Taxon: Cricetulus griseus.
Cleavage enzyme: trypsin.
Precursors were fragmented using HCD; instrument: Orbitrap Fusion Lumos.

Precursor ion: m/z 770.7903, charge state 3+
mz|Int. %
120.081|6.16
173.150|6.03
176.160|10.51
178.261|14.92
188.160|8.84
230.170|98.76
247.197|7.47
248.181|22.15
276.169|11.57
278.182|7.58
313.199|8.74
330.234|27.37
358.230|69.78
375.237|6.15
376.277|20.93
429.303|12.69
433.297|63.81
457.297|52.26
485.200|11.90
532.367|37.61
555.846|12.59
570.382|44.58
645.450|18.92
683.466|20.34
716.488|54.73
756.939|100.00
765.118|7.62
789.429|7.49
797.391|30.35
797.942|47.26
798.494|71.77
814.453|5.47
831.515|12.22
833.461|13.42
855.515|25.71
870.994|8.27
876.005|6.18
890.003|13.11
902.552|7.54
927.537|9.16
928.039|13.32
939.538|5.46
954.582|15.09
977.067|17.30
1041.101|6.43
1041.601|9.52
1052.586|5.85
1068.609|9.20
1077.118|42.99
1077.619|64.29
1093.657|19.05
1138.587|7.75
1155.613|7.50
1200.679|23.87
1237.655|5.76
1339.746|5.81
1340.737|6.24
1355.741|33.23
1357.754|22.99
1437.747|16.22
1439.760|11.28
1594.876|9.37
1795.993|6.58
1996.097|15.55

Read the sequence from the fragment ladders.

The uncharged mass of the precursor at m/z 770.7903 (3+) is 2309.349 Da.

y series read C-terminus first; origin at water plus a proton (19.018):
y1 376.277: +357.259 = K(+229.16)
y2 433.297: +57.020 = G
y3 532.367: +99.070 = V
y4 645.450: +113.083 = L/I
y5 716.488: +71.038 = A
y6 831.515: +115.027 = D
y7 902.552: +71.037 = A
y ion 1200.679: +298.127 = a gap of unknown composition
MH+ minus the last y ion: 1109.68 = a gap of unknown composition

The b-ion series, read from the N-terminus, with a start of 1.007 (one proton):
b1 358.230: +357.223 = Q with the terminal +229.16
b2 457.297: +99.067 = V
b3 570.382: +113.085 = L/I
b4 683.466: +113.084 = L/I
b5 798.494: +115.028 = D
b6 855.515: +57.021 = G
b7 954.582: +99.067 = V
b ion 1594.876: +640.294 = a gap of unknown composition

Given the precursor mass, the b ion at 954.582 and the y ion at 1200.679 break bonds that are 156.10 apart: R

Result: (tmt)-QVLLDGVR<298.127>ADALVGK(tmt), incomplete where a mass is shown. Each L may be isoleucine.

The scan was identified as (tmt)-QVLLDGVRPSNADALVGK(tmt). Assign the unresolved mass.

PSN weighs 298.128, for the gap of 298.127.
Total: 2309.347 Da calculated, 2309.349 Da from the precursor.

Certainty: 0.99
Fragment matches:
230.17	cleaved tag
313.20	int GVR
330.23	a1
358.23	b1
376.28	y1
429.30	a2
433.30	y2
457.30	b2
485.20	int PSNAD
532.37	y3
555.85	b8++
570.38	b3
645.45	y4
683.47	b4
716.49	y5
756.94	y13++
765.12	p-NH3+++
789.43	b13-NH3++
797.94	b13++
798.49	b5
814.45	y14++
831.52	y6
833.46	b14++
855.52	b6
870.99	y15++
890.00	b15++
902.55	y7
927.54	y16++
928.04	y16++ 13C
939.54	b16++
954.58	b7
977.07	y17++
1093.66	b8-NH3
1200.68	y10
1339.75	y11-NH3
1594.88	b13